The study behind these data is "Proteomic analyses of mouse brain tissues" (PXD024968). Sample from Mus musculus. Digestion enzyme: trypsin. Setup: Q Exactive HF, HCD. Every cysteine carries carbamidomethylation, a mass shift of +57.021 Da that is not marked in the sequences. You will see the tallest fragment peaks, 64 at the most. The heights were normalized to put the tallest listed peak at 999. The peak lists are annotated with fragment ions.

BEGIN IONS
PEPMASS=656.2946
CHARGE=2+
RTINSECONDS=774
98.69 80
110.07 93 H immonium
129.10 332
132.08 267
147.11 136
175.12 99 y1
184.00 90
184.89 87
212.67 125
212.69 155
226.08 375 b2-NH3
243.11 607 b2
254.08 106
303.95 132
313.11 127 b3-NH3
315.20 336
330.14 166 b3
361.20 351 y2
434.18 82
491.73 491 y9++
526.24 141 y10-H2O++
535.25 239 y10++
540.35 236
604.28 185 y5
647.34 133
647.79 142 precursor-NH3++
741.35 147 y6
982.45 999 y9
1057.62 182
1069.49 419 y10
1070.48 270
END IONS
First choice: NQSPGSHGGEWR
Probability: 0.99
Not ruled out: none
Mass error: -0.4 ppm; Share of listed intensity explained: 62%; Source protein: Starch-binding domain-containing protein 1 (Stbd1, Q8C7E7); Protein's organism: Mus musculus